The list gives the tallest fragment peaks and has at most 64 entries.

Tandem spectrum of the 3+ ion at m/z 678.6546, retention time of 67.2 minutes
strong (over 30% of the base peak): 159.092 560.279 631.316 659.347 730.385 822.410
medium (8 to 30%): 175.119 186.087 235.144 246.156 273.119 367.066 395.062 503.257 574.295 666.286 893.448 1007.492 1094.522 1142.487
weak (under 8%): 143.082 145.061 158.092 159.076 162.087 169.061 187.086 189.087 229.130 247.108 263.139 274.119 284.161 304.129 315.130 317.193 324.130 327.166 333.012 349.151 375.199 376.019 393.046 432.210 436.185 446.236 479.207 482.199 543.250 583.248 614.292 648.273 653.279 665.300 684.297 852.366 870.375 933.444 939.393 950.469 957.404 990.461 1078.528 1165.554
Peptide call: none found
Precursor neutral mass: 2032.942 Da

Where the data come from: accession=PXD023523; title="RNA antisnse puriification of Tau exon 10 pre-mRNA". The biological material was derived from Homo sapiens. Experimental condition: strain: SH-SY5Y; material: cells; genotype: stably expressing Tau minigene; treatment: Tau minigene pre-mRNA probe pull-down; extract: RNA antisense purification after UV crosslinking. The protease used was trypsin. These are HCD spectra acquired on Q Exactive HF.